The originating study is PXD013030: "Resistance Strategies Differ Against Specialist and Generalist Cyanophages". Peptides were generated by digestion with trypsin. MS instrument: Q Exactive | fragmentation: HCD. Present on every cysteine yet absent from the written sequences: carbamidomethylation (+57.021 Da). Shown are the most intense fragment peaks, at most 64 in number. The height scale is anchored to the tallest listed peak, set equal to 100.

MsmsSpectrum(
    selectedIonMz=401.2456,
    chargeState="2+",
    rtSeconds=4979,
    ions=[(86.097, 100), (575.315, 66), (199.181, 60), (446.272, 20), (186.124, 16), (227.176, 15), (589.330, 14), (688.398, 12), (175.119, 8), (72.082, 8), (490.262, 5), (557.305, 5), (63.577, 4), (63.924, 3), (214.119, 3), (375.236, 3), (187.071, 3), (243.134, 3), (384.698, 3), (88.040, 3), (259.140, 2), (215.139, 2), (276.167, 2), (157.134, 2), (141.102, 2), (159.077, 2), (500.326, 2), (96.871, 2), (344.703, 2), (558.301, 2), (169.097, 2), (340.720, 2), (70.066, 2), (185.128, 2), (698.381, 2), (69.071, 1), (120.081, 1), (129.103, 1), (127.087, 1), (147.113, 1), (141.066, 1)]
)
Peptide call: IIEGLTR - 0.50 / ILEGITR - 0.50
Ions assigned under the best match: 175.119 is y1; 276.167 is y2; 446.272 is y4; 575.315 is y5; 688.398 is y6; 344.703 is y6^2; 227.176 is b2; 259.140 is y2-NH3; 557.305 is y5-H2O; 199.181 is a2; 159.077 is internal EG-CO; 187.071 is internal EG; 215.139 is internal LT; 243.134 is internal IE; 86.097 is Imm-L/I